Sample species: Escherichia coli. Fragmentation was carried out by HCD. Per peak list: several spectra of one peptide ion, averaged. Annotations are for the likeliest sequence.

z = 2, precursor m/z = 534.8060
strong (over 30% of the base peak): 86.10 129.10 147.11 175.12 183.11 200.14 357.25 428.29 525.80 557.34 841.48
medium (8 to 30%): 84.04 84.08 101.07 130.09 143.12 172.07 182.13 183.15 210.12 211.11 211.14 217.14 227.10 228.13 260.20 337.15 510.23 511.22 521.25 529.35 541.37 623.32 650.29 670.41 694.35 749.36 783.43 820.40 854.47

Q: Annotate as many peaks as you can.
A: {"y3": 357.25, "Imm-L/I": 86.10, "y1": 147.11, "a2": 200.14, "y1-H2O": 129.10, "p-H2O^2": 525.80, "y4": 428.29, "y8": 841.48, "b7-H2O": 694.35, "b5-NH3": 511.22, "y1-NH3": 130.09, "Imm-K-NH3": 84.08, "y5": 541.37, "Imm-E-H2O": 84.04, "int PL-CO": 183.15, "a1": 101.07, "b2-NH3": 211.11, "b6-H2O": 623.32, "int PL": 211.14, "int GN": 172.07, "y2": 260.20, "b2": 228.13, "y6": 670.41, "b2-H2O": 210.12, "b5-H2O": 510.23}

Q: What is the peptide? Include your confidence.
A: QVGNELAPLK (confidence 99%)

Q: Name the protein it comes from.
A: High-affinity zinc uptake system protein ZnuA (znuA, P39172), residues 190 to 199.

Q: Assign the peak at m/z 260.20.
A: The ion observed at m/z 260.20 is y2. It represents the last 2 residues (LK), charge 1+.